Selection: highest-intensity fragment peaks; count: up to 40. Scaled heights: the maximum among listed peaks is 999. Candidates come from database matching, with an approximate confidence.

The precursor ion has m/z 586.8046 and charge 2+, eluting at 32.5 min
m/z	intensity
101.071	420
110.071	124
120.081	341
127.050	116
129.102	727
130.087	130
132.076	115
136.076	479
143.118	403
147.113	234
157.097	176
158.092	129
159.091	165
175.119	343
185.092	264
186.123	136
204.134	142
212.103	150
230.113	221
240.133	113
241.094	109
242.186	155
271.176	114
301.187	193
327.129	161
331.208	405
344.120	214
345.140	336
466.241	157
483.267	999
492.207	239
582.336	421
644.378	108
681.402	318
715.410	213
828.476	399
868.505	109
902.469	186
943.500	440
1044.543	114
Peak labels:
483.267,y5
943.500,y9
582.336,y6
101.071,a1
828.476,y8
175.119,y1
120.081,imm F
345.140,b3
681.402,y7
492.207,b4
230.113,b2
327.129,b3-H2O
466.241,y5-NH3
212.103,b2-H2O
158.092,y1-NH3
1044.543,y10
First choice: (cam)-ATDFVVPGPGR - fairly high
Mods: carbamidomethylation on the N-terminus
Elemental formula: C52H81N15O16
Precursor mass error: -3.3 ppm
Backbone bonds with an ion: 7 of 10
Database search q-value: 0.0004
Source protein: isocitrate dehydrogenase (NADP(+)) (IDH1, A0A9L0TM63)
Species: Equus caballus

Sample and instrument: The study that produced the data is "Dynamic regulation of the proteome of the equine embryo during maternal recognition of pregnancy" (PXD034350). Organism of origin: Equus caballus. Sample conditions: material: embryo (conceptus). Cleaved with trypsin. Measured on Q Exactive HF (HCD).